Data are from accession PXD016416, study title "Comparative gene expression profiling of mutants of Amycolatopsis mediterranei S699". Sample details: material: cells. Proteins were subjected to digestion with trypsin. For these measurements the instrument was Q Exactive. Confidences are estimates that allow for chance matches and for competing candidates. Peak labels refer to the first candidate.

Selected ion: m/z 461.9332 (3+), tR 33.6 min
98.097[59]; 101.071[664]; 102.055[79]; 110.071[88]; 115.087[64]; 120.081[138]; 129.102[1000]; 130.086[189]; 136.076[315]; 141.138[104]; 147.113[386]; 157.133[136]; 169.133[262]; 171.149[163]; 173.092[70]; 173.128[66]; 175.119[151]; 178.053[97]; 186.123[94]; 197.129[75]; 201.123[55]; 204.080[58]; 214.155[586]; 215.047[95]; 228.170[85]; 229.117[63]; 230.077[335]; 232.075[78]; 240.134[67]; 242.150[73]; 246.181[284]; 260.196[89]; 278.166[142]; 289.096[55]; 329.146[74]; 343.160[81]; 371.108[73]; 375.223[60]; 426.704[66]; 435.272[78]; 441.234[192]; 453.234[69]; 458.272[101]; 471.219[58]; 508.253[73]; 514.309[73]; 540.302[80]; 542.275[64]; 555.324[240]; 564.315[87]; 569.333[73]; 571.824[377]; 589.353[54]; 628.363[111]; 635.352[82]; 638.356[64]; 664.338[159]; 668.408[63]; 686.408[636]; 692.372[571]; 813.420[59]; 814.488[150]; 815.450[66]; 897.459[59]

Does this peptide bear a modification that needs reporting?
Yes. To be listed: carbamidomethylation on the N-terminus.

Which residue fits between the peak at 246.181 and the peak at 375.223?
That is a gap of 129.042, so it matches glutamate (E) (residue mass 129.043).

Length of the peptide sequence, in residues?
Its length is 12 residues.

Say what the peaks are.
{"147.113": "y1 +K", "246.181": "y2 +V", "375.223": "y3 +E", "589.353": "y5 +TI", "686.408": "y6 +P", "514.309": "y9^2 +NVK", "571.824": "y10^2 +D", "628.363": "y11^2 +L", "242.150": "b2 +[Carbamidomethyl]-AL", "471.219": "b4 +DN", "129.102": "y1-H2O", "130.086": "y1-NH3", "228.170": "y2-H2O", "101.071": "a1", "214.155": "a2", "329.146": "DNV internal", "343.160": "LDN internal", "441.234": "PTIE internal", "540.302": "PTIEV internal", "102.055": "E immonium"}

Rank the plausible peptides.
[Carbamidomethyl]-ALDNVKPTIEVK
Confidence: highly likely
Other candidates: none in contention